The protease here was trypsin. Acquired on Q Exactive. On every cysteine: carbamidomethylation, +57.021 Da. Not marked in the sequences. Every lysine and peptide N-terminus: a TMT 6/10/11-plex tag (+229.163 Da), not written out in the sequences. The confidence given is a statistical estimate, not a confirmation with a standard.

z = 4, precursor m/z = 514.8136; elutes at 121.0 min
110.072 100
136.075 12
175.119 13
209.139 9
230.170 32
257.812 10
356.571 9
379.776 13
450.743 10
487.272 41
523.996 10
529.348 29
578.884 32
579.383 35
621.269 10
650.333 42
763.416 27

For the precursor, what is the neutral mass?
M = (m/z − 1.00728) × 4 = 2055.225 Da.

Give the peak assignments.
imm. H = 110.07, imm. Y = 136.08, y1 = 175.12, tag ion = 230.17, y4 2+ = 379.78, b6 2+ = 450.74, b3 = 487.27, y11 3+ = 524.00, y7 2+ = 529.35, y8 2+ = 578.88, y8 2+ isotope = 579.38, b4 = 650.33, b5 = 763.42

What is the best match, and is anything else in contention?
AADYLHVALDLLKR
Confidence in the match: high
Close rivals: nothing close

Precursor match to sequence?
With a calculated m/z of 514.8134, the error comes to +0.3 ppm.

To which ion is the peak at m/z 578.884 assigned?
It is y8 2+ at m/z 578.884: the last 8 residues (VALDLLKR), charge 2+.